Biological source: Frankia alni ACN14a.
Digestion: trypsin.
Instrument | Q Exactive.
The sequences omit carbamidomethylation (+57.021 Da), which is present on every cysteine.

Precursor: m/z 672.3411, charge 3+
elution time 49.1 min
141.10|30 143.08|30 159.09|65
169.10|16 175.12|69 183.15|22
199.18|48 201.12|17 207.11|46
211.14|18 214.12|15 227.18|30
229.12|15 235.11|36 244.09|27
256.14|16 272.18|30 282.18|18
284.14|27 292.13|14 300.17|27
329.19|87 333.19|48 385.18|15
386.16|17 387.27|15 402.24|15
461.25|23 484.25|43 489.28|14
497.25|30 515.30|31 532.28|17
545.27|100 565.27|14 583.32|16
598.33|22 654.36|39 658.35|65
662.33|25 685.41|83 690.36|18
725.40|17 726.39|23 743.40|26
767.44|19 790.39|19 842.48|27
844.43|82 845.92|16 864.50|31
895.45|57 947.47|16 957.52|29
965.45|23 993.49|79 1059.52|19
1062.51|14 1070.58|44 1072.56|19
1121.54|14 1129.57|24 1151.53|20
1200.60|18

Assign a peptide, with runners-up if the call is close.
* VEAAGHPTAMWPLAVPPDR (99%)

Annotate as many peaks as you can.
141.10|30 [n/a] 143.08|30 [n/a] 159.09|65 [Imm-W]
169.10|16 [n/a] 175.12|69 [y1] 183.15|22 [n/a]
199.18|48 [n/a] 201.12|17 [a2] 207.11|46 [n/a]
211.14|18 [n/a] 214.12|15 [n/a] 227.18|30 [n/a]
229.12|15 [b2] 235.11|36 [n/a] 244.09|27 [n/a]
256.14|16 [n/a] 272.18|30 [n/a] 282.18|18 [n/a]
284.14|27 [n/a] 292.13|14 [n/a] 300.17|27 [n/a]
329.19|87 [n/a] 333.19|48 [n/a] 385.18|15 [n/a]
386.16|17 [n/a] 387.27|15 [n/a] 402.24|15 [n/a]
461.25|23 [n/a] 484.25|43 [y4] 489.28|14 [n/a]
497.25|30 [n/a] 515.30|31 [n/a] 532.28|17 [n/a]
545.27|100 [n/a] 565.27|14 [b6] 583.32|16 [y5]
598.33|22 [n/a] 654.36|39 [y6] 658.35|65 [n/a]
662.33|25 [b7] 685.41|83 [n/a] 690.36|18 [n/a]
725.40|17 [n/a] 726.39|23 [n/a] 743.40|26 [n/a]
767.44|19 [y7] 790.39|19 [n/a] 842.48|27 [n/a]
844.43|82 [n/a] 845.92|16 [n/a] 864.50|31 [y8]
895.45|57 [n/a] 947.47|16 [n/a] 957.52|29 [n/a]
965.45|23 [b10] 993.49|79 [n/a] 1059.52|19 [n/a]
1062.51|14 [n/a] 1070.58|44 [n/a] 1072.56|19 [n/a]
1121.54|14 [n/a] 1129.57|24 [n/a] 1151.53|20 [b11]
1200.60|18 [n/a]

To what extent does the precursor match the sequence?
Computed m/z 672.3438, giving -4.0 ppm error.

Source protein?
Phosphotransacetylase (FRAAL6080, Q0RCX0), residues 104 to 122.